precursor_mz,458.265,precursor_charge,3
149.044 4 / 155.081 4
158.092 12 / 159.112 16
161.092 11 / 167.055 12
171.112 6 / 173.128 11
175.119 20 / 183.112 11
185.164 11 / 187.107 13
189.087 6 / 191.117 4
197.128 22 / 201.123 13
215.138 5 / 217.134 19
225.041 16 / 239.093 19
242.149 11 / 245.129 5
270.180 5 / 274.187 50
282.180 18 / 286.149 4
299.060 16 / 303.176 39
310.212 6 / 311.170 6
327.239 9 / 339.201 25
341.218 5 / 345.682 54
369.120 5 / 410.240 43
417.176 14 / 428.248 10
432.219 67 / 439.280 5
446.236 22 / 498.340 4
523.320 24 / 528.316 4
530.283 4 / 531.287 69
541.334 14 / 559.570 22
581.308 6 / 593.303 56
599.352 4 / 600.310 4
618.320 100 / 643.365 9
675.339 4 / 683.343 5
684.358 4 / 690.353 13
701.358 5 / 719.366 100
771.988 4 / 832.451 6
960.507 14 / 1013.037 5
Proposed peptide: LSVLGAITSVQ[Deamidated]QR
Confidence: 0.98
Protein match: Eukaryotic peptide chain release factor subunit 1 (ETF1, P62495); Organism: Homo sapiens
Matched peaks: 175.12 y1 +R, 303.18 y2 +Q, 432.22 y3 +Q[Deamidated], 531.29 y4 +V, 618.32 y5 +S, 719.37 y6 +T, 832.45 y7 +I, 960.51 y9 +GA, 201.12 b2 +LS, 541.33 b6, 158.09 y1-NH3, 286.15 y2-NH3, 600.31 y5-H2O, 701.36 y6-H2O, 183.11 b2-H2O, 282.18 b3-H2O, 523.32 b6-H2O, 173.13 a2, 159.11 int. SV-CO, 161.09 int. TS-CO, 171.11 int. LG, 187.11 int. SV, 189.09 int. TS, 197.13 int. IT-H2O, 215.14 int. IT, 242.15 int. LGA, 270.18 int. VLG, 341.22 int. VLGA

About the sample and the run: The sample material stems from Homo sapiens. Recorded for this sample: strain: NB4; material: cells; medium: RPMI-1640; method: label-free nanoLC-MS/MS, Q Exactive, Top10 HCD. Cleaved with trypsin. Fragmentation technique: HCD.